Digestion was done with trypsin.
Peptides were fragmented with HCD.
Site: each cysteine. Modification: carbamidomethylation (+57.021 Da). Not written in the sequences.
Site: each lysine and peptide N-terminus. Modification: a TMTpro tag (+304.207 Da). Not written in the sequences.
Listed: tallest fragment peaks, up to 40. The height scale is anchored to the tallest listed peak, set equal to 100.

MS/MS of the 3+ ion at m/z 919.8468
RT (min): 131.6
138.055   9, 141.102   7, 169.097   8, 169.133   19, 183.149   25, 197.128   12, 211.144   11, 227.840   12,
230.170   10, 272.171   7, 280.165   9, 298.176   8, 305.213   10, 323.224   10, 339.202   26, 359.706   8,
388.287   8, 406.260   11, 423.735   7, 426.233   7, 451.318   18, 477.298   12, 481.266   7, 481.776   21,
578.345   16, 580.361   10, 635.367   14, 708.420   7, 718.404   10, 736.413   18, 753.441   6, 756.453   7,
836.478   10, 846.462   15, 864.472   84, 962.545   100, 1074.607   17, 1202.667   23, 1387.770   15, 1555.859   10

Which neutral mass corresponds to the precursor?
The calculation (m/z − 1.00728) × 3 returns 2756.519 Da.

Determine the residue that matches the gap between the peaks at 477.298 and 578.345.
They sit 101.047 apart, and that matches threonine (T) (residue mass 101.048).

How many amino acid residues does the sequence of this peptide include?
Length: 21 residues.

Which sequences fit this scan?
TATGTQPLQPAPVTQPPKEST
Confidence in the match: 99%

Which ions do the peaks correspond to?
962.545: y6 | 481.776: y6++ | 1387.770: y10 | 1555.859: y12 | 406.260: b1 | 477.298: b2 | 578.345: b3 | 635.367: b4 | 736.413: b5 | 864.472: b6 | 1074.607: b8 | 1202.667: b9 | 718.404: b5-H2O | 846.462: b6-H2O | 708.420: a5 | 836.478: a6 | 141.102: int. PA-CO | 169.097: int. PA | 169.133: int. PV-CO | 183.149: int. PL-CO | 197.128: int. PV | 211.144: int. PL | 280.165: int. PVT-H2O | 298.176: int. PVT | 339.202: int. QPL | 426.233: int. PVTQ | 756.453: int. PPKE | 305.213: cleaved tag

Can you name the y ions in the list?
y6, y10 and y12.

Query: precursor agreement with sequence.
Error -0.7 ppm vs. calculated m/z 919.8475.